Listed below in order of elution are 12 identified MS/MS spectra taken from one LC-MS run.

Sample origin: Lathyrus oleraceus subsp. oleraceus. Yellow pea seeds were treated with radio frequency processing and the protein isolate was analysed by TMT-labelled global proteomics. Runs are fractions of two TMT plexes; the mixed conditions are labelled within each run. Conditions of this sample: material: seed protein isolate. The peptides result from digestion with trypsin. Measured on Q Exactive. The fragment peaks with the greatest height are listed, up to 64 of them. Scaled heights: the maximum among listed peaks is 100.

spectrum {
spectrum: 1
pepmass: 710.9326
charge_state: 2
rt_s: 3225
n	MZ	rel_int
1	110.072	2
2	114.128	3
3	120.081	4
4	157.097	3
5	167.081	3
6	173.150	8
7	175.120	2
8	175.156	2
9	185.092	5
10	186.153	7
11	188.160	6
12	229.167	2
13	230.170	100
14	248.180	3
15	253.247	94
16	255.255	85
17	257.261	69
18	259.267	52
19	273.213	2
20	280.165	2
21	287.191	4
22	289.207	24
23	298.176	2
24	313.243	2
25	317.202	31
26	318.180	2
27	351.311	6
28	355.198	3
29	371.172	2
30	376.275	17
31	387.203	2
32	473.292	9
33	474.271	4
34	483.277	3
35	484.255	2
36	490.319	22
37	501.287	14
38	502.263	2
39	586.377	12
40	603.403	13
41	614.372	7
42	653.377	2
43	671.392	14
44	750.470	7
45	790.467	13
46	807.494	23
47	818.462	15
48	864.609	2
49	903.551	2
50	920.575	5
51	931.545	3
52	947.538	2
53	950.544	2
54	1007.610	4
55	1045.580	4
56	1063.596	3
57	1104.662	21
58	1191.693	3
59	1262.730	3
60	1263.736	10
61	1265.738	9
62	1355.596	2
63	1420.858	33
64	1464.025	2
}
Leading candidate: [TMT6plex]-SPSIGFINK[TMT6plex] 0.99
Modified residues: a TMT 6/10/11-plex tag on the N-terminus and a TMT 6/10/11-plex tag on K9; Calculated mass: 1419.8491 Da; Cleavages seen: 8 of 8
Peak assignments:
120.081: Imm-F
230.170: cleaved tag
280.165: PSI-H2O internal
289.207: a1
298.176: PSI internal
317.202: b1
318.180: IGF internal
355.198: PSIG internal
376.275: y1
473.292: a3
483.277: b3-H2O
490.319: y2
501.287: b3
502.263: PSIGF internal
586.377: y3-NH3
603.403: y3
614.372: b4
653.377: b5-H2O
671.392: b5
750.470: y4
790.467: y5-NH3
807.494: y5
818.462: b6
903.551: y6-NH3
920.575: y6
931.545: b7
1007.610: y7
1045.580: b8
1104.662: y8
1420.858: precursor

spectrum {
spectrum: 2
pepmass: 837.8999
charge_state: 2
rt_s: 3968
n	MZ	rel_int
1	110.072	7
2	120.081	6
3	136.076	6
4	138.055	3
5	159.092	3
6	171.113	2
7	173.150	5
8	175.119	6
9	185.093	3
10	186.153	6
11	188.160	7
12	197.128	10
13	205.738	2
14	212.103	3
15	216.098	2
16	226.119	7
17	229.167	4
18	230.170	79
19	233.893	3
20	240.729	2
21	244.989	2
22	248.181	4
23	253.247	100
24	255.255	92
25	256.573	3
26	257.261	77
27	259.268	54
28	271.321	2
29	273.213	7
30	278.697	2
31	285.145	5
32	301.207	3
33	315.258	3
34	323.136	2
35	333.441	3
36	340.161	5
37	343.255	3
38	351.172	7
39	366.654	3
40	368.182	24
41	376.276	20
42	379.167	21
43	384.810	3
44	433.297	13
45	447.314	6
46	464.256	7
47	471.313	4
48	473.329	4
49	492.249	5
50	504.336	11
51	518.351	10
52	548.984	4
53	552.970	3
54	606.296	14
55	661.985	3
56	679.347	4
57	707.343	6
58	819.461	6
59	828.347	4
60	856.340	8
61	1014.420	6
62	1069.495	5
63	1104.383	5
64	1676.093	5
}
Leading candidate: [+229.1629]-C[+45.9877]LNTC[+45.9877]WEAGK[+229.1629] 0.90
Peak assignments:
159.092: Imm-W
230.170: cleaved tag
351.172: a1
376.276: y1
379.167: b1
433.297: y2
464.256: a2
492.249: b2
504.336: y3
606.296: b3
679.347: a4
707.343: b4
819.461: y5
828.347: a5
856.340: b5
1069.495: y7

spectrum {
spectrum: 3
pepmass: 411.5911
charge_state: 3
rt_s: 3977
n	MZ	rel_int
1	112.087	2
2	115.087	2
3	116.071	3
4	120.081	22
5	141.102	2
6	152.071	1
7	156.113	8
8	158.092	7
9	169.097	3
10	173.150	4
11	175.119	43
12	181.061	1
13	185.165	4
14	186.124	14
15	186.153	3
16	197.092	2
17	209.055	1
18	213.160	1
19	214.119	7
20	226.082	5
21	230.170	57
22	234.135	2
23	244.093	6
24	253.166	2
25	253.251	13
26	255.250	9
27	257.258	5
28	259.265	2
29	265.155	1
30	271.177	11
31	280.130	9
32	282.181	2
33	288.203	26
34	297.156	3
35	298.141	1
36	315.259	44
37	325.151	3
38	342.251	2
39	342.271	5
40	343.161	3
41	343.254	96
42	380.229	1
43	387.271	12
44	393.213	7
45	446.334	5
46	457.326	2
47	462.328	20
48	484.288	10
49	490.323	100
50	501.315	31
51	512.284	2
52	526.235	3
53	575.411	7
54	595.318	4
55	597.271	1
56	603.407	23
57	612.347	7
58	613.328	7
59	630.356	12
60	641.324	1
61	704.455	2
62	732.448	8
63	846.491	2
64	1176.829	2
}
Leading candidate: [TMT6plex]-IFLENVIR 0.99
Modified residues: a TMT 6/10/11-plex tag on the N-terminus; Calculated mass: 1231.7491 Da; Cleavages seen: 7 of 7
Peak assignments:
112.087: Imm-R-NH3
120.081: Imm-F
158.092: y1-NH3
175.119: y1
185.165: VI-CO internal
186.124: NV-CO internal
213.160: VI internal
214.119: NV internal
226.082: EN-H2O internal
230.170: cleaved tag
244.093: EN internal
271.177: y2-NH3
288.203: y2
315.259: a1
325.151: ENV-H2O internal
343.161: ENV internal
343.254: b1
387.271: y3
462.328: a2
484.288: y4-NH3
490.323: b2
501.315: y4
575.411: a3
603.407: b3
612.347: y5-H2O
613.328: y5-NH3
630.356: y5
704.455: a4
732.448: b4
846.491: b5

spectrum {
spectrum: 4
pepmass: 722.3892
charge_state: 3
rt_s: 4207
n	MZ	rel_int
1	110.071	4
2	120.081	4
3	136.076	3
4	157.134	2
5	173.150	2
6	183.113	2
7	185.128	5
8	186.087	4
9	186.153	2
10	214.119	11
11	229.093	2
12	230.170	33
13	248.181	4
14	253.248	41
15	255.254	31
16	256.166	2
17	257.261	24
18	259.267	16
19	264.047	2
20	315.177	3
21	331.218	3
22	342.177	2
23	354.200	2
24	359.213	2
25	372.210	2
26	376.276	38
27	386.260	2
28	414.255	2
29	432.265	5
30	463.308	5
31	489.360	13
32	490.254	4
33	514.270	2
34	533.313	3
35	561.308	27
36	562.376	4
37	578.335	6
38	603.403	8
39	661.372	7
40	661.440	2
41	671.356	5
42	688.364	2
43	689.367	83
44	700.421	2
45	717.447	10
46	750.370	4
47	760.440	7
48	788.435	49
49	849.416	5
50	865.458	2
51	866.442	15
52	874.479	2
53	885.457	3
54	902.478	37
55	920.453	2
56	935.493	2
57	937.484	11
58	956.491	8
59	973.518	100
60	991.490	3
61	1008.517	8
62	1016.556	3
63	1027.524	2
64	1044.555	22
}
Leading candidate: [+229.1629]-TTEQVNAALAAC[+45.9877]NNLK[+229.1629] 0.90
Peak assignments:
157.134: AL-CO internal
185.128: AL internal
186.087: NA internal
214.119: VN internal
229.093: NN internal
230.170: cleaved tag
256.166: AAL internal
264.047: C[+45.9877]N internal
331.218: b1
342.177: QVN internal
376.276: y1
414.255: b2-H2O
432.265: b2
489.360: y2
533.313: a3
561.308: b3
603.403: y3
661.372: a4
671.356: b4-H2O
689.367: b4
700.421: y4-NH3
717.447: y4
760.440: a5
788.435: b5
849.416: y5-NH3
866.442: y5
874.479: a6
885.457: b6-NH3
902.478: b6
920.453: y6-NH3
937.484: y6
956.491: b7-NH3
973.518: b7
991.490: y7-NH3
1008.517: y7
1016.556: a8
1027.524: b8-NH3
1044.555: b8

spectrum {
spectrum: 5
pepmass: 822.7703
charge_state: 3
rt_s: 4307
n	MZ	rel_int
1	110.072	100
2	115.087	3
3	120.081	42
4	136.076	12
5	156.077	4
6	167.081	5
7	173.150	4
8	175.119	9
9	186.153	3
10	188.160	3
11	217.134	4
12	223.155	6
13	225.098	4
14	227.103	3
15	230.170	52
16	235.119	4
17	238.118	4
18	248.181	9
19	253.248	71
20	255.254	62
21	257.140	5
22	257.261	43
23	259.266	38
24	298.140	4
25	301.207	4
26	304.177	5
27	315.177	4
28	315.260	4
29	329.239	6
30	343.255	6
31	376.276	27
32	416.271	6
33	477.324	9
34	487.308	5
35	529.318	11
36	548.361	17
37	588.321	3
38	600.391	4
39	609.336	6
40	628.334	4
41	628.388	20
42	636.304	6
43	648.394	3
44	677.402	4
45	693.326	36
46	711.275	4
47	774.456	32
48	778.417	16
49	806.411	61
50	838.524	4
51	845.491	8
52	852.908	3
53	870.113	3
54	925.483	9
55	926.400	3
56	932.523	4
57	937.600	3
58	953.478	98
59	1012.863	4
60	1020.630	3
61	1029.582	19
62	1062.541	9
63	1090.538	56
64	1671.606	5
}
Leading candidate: [+229.1629]-VSAC[+45.9877]GLFHIAYPSAPEATK[+229.1629] 0.90
Peak assignments:
110.072: Imm-H
120.081: Imm-F
136.076: Imm-Y
227.103: PE internal
230.170: cleaved tag
298.140: APE internal
329.239: b1
376.276: y1
416.271: b2
477.324: y2
487.308: b3
548.361: y3
636.304: b4
677.402: y4
693.326: b5
774.456: y5
778.417: a6
806.411: b6
845.491: y6
925.483: a7
932.523: y7
953.478: b7
1029.582: y8
1062.541: a8
1090.538: b8

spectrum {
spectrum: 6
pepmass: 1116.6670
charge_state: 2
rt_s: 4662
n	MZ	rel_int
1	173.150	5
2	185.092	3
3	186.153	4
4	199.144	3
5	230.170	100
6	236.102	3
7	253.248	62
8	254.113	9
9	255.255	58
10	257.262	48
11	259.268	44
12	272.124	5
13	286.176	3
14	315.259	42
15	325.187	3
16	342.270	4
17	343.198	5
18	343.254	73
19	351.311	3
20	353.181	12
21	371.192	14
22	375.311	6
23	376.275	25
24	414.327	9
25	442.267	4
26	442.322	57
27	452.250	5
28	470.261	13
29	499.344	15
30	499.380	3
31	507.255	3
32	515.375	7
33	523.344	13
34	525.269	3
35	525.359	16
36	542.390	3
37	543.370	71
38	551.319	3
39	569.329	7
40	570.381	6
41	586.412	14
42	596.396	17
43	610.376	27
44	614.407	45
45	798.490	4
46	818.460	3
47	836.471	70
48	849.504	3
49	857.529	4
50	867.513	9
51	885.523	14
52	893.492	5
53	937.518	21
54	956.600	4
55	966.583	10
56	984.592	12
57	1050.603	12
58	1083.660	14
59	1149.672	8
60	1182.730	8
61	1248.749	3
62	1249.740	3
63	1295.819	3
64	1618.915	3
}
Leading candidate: [TMT6plex]-IVTAPSSVVVLTPESFK[TMT6plex] 0.99
Modified residues: a TMT 6/10/11-plex tag on the N-terminus and a TMT 6/10/11-plex tag on K17; Calculated mass: 2231.3183 Da; Cleavages seen: 14 of 16
Peak assignments:
185.092: PS internal
199.144: VV internal
230.170: cleaved tag
254.113: PSS-H2O internal
272.124: PSS internal
286.176: SVV internal
315.259: a1
343.254: b1
371.192: PSSV internal
376.275: y1
414.327: a2
442.322: b2
470.261: PSSVV internal
515.375: a3
523.344: y2
525.359: b3-H2O
543.370: b3
569.329: PSSVVV internal
586.412: a4
596.396: b4-H2O
610.376: y3
614.407: b4
798.490: b6
818.460: y5-H2O
836.471: y5
857.529: a7
867.513: b7-H2O
885.523: b7
937.518: y6
956.600: a8
966.583: b8-H2O
984.592: b8
1050.603: y7
1083.660: b9
1149.672: y8
1182.730: b10
1248.749: y9
1295.819: b11
1618.915: y13

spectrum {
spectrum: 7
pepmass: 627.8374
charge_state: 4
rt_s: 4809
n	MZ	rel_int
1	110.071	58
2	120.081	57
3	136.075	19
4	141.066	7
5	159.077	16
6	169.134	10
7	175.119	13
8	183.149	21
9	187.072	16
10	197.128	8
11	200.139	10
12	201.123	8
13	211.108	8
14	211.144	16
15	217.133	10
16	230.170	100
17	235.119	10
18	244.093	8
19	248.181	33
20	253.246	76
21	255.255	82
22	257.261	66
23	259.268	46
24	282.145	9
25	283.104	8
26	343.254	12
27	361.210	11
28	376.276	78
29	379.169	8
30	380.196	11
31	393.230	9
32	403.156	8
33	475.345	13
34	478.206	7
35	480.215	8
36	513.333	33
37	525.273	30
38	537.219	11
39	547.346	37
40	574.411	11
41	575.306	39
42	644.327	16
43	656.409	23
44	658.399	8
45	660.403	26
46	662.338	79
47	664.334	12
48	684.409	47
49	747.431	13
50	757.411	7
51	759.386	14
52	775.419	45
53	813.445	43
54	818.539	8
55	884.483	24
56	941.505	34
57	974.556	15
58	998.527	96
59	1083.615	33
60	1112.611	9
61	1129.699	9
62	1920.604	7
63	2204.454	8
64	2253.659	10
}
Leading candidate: [+229.1629]-MVDSLVGQNLC[+45.9877]VSNIFHK[+229.1629] 0.90
Peak assignments:
110.071: Imm-H
120.081: Imm-F
230.170: cleaved tag
361.210: b1
376.276: y1
513.333: y2
575.306: b3
644.327: b4-H2O
660.403: y3
662.338: b4
747.431: a5
757.411: b5-H2O
775.419: b5
974.556: y6

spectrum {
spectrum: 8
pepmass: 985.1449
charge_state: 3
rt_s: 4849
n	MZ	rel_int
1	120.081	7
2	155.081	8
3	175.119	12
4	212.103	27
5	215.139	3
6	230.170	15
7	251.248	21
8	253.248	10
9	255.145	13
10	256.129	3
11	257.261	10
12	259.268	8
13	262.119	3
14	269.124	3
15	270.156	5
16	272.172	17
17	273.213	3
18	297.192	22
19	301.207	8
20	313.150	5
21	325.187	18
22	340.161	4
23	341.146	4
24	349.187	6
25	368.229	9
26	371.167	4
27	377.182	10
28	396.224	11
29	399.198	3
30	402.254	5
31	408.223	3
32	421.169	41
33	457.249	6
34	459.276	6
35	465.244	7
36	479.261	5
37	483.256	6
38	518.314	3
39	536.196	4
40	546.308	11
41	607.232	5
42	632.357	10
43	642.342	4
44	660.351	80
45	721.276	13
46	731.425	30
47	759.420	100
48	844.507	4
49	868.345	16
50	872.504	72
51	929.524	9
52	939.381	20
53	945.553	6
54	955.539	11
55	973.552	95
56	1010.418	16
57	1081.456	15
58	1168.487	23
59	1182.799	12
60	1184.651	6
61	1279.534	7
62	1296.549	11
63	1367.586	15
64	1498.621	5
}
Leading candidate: [+229.1629]-ATGSNVITPGGLASMAQSAAAFNADC[+45.9877]PR 0.90
Peak assignments:
120.081: Imm-F
155.081: PG internal
175.119: y1
212.103: PGG internal
215.139: IT internal
230.170: cleaved tag
255.145: y2-NH3
256.129: TPG internal
262.119: FN internal
272.172: y2
273.213: a1
301.207: b1
313.150: TPGG internal
325.187: PGGL internal
396.224: PGGLA internal
402.254: b2
421.169: y3
459.276: b3
483.256: PGGLAS internal
518.314: a4
536.196: y4
546.308: b4
607.232: y5
632.357: a5
642.342: b5-H2O
660.351: b5
721.276: y6
731.425: a6
759.420: b6
844.507: a7
868.345: y7
872.504: b7
939.381: y8
945.553: a8
955.539: b8-H2O
973.552: b8
1010.418: y9
1081.456: y10
1168.487: y11
1184.651: b11
1296.549: y12
1367.586: y13
1498.621: y14

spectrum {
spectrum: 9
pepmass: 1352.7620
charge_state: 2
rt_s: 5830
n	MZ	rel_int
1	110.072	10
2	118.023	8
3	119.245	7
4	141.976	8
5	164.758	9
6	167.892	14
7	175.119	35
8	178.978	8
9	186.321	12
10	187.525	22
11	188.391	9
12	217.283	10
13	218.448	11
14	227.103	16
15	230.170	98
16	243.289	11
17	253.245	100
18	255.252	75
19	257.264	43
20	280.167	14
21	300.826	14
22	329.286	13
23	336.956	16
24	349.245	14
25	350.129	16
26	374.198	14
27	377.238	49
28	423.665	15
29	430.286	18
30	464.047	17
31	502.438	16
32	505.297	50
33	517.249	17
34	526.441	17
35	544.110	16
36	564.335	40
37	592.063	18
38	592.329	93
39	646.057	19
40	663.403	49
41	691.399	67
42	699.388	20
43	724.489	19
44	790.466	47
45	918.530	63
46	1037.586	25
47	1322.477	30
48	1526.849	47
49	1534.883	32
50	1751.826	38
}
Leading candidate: [TMT6plex]-FQSVVQFIPTVSTVLSPEIVER 0.90
Modified residues: a TMT 6/10/11-plex tag on the N-terminus; Calculated mass: 2703.5050 Da; Cleavages seen: 8 of 21
Peak assignments:
175.119: y1
230.170: cleaved tag
349.245: a1
377.238: b1
505.297: b2
564.335: a3
592.329: b3
663.403: a4
691.399: b4
790.466: b5
918.530: b6
1526.849: y14

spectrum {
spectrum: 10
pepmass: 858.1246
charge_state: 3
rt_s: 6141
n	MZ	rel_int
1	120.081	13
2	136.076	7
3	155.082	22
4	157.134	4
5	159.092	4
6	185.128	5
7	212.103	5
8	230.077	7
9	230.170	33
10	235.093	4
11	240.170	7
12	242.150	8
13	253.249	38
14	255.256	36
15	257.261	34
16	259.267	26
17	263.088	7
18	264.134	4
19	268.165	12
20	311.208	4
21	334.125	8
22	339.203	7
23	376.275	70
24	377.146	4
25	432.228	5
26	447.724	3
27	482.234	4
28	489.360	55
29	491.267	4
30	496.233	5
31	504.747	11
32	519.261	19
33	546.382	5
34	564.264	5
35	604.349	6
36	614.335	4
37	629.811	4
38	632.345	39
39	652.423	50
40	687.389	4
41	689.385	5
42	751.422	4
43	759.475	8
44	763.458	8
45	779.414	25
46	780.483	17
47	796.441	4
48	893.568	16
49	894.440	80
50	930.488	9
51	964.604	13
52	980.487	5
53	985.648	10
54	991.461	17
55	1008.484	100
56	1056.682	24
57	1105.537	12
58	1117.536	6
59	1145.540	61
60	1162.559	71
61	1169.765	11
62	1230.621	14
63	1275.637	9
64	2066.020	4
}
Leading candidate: [+229.1629]-DSSLFDNPGLAC[+45.9877]LALQYIK[+229.1629] 0.90
Peak assignments:
120.081: Imm-F
136.076: Imm-Y
155.082: PG internal
157.134: LA-CO internal
185.128: LA internal
212.103: NP internal
230.077: DN internal
230.170: cleaved tag
235.093: C[+45.9877]L-CO internal
242.150: LQ internal
263.088: C[+45.9877]L internal
268.165: PGL internal
334.125: LAC[+45.9877] internal
339.203: PGLA internal
376.275: y1
377.146: FDN internal
432.228: b2
489.360: y2
491.267: a3
519.261: b3
604.349: a4
614.335: b4-H2O
632.345: b4
652.423: y3
751.422: a5
763.458: y4-NH3
779.414: b5
780.483: y4
893.568: y5
894.440: b6
964.604: y6
980.487: a7
991.461: b7-NH3
1008.484: b7
1105.537: b8
1145.540: b9-NH3
1162.559: b9
1275.637: b10

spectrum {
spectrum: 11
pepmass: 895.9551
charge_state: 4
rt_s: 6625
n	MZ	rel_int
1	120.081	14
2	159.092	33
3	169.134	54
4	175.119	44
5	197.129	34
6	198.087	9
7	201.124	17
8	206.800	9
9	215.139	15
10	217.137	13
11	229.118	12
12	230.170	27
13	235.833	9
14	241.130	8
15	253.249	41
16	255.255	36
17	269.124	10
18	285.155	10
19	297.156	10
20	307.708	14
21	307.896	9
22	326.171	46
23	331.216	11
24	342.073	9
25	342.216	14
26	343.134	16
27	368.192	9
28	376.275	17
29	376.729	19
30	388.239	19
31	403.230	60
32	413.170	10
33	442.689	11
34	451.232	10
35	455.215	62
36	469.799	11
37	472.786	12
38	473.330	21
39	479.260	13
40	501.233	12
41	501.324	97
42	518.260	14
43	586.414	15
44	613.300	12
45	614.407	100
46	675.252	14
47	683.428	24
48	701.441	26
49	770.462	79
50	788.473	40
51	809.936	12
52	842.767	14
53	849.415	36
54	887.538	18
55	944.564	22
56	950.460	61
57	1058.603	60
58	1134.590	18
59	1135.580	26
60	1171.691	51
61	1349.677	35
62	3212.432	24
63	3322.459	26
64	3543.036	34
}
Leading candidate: [+229.1629]-TGLISSVGNLC[+45.9877]APVEEWTVGGTALTSLMDVER 0.90
Peak assignments:
159.092: Imm-W
169.134: PV-CO internal
175.119: y1
197.129: PV internal
201.124: IS internal
215.139: LT internal
229.118: VE internal
230.170: cleaved tag
285.155: GNL internal
326.171: PVE internal
331.216: b1
388.239: b2
403.230: y3
455.215: PVEE internal
473.330: a3
501.233: y4-NH3
501.324: b3
518.260: y4
586.414: a4
614.407: b4
683.428: b5-H2O
701.441: b5
770.462: b6-H2O
788.473: b6
849.415: y7
887.538: b7
944.564: b8
950.460: y8
1058.603: b9
1134.590: y10
1171.691: b10
1349.677: y13

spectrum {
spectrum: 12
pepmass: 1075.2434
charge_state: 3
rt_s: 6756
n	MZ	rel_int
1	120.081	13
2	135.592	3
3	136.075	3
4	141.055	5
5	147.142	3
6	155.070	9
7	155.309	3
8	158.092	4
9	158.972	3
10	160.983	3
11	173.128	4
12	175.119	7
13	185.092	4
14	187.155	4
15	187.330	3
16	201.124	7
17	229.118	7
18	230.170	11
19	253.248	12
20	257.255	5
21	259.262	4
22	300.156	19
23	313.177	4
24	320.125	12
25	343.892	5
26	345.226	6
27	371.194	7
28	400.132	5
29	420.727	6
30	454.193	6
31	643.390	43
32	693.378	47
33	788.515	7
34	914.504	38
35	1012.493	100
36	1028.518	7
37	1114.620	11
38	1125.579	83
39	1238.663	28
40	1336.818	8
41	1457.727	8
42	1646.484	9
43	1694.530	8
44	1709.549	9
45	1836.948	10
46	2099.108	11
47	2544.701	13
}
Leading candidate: [TMT6plex]-FTSQFGDLIADLAIDATTTVGVDIGQGLR 0.90
Modified residues: a TMT 6/10/11-plex tag on the N-terminus; Calculated mass: 3222.6975 Da; Cleavages seen: 10 of 28
Peak assignments:
120.081: Imm-F
158.092: y1-NH3
173.128: TV-CO internal
175.119: y1
201.124: TV internal
229.118: DL internal
230.170: cleaved tag
300.156: IAD internal
320.125: FGD internal
345.226: y3
371.194: y7-NH3++
643.390: y6
693.378: b4
914.504: y9
1012.493: b7
1114.620: y11
1125.579: b8
1238.663: b9
1836.948: b15